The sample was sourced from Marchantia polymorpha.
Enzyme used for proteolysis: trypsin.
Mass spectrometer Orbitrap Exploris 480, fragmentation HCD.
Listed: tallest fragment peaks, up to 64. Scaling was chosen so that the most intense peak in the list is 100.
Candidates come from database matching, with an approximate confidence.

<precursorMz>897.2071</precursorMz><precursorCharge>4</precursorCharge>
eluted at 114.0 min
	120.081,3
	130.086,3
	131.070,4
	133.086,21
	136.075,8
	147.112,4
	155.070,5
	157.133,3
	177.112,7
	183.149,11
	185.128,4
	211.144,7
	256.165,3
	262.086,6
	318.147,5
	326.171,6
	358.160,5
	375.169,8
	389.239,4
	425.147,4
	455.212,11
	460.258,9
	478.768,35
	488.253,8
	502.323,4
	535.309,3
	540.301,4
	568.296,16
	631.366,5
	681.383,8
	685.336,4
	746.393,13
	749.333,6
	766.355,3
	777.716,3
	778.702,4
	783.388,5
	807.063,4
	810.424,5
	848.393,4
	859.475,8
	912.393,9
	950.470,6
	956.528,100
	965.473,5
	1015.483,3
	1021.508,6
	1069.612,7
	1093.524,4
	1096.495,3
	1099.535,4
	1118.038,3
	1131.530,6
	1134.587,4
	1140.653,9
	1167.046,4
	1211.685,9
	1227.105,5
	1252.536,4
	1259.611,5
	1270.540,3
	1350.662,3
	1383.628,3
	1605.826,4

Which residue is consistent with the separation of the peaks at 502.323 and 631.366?
The spacing comes out at 129.043. That corresponds to glutamate (E), residue mass 129.043.

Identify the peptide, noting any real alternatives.
LGM(+15.99)GINM(+15.99)YPSSSLLGQHKDEAIAALPIDELIEK
How sure: confident, 99%

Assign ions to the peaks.
147.112	y1+
389.239	y3+
502.323	y4+
631.366	y5+
746.393	y6+
859.475	y7+
956.528	y8+
478.768	y8++
1069.612	y9+
535.309	y9++
1140.653	y10+
1211.685	y11+
318.147	b3+
375.169	b4+
488.253	b5+
749.333	b7+
912.393	b8+
1270.540	b12+
1383.628	b13+
1131.530	b21++
130.086	y1-NH3+
685.336	b7-CH4SO+
848.393	b8-CH4SO+
1252.536	b12-H2O+
460.258	a5+
157.133	int. AI-CO
183.149	int. LP-CO
185.128	int. AI
211.144	int. LP
256.165	int. AIA
262.086	int. NM(+15.99)
326.171	int. PID
358.160	int. IDE
425.147	int. NM(+15.99)Y
455.212	int. PIDE
568.296	int. PIDEL
681.383	int. PIDELI
136.075	Imm-Y